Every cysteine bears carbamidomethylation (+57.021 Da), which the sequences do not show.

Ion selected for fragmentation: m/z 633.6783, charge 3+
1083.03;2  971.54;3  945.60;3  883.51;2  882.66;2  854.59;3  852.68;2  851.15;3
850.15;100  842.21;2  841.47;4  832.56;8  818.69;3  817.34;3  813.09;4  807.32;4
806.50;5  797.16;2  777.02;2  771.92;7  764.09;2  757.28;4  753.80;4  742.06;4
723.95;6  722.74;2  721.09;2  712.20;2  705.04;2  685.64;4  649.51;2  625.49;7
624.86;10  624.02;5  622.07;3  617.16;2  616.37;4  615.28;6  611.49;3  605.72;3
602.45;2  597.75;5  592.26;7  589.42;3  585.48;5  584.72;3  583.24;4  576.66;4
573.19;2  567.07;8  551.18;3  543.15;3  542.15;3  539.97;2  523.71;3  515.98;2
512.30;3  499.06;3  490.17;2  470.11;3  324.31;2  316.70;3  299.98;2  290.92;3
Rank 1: TVSEIADTHKTTVAAVQK
Match probability: 99%
Other contenders: none close
Molecular formula: C81H139N23O29; Monoisotopic mass: 1898.0109 Da; Precursor mass error: +1.1 ppm; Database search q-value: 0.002; Protein's organism: Lactiplantibacillus plantarum; Cleavage: one end was not made by the enzyme; Order not fixed by the main ion series: T1-V2, I5-H9, K10-T12, V13-K18
Peak annotations: {"y16++": 850.15, "y6": 615.28, "y15++": 806.50, "y14++": 742.06, "y9": 945.60}

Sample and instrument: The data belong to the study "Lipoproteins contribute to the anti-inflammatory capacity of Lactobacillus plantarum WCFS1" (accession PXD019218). Sample origin: Lactiplantibacillus plantarum WCFS1. Culture supernatant proteins TCA-precipitated, SDS-PAGE, five gel slices per sample, in-gel trypsin digestion, C18 cleanup, nanoLC (EASY-nLC) on LTQ Orbitrap XL, label-free quantitation. Sample conditions: strain: WCFS1; material: culture supernatant proteins; medium: chemically defined medium; extract: TCA precipitation, SDS-PAGE gel slices; genotype: wild type; fraction: gel slice 3. The sample was digested using trypsin. The data were collected using CID fragmentation. The fragment scans are low resolution (about ±0.5 m/z).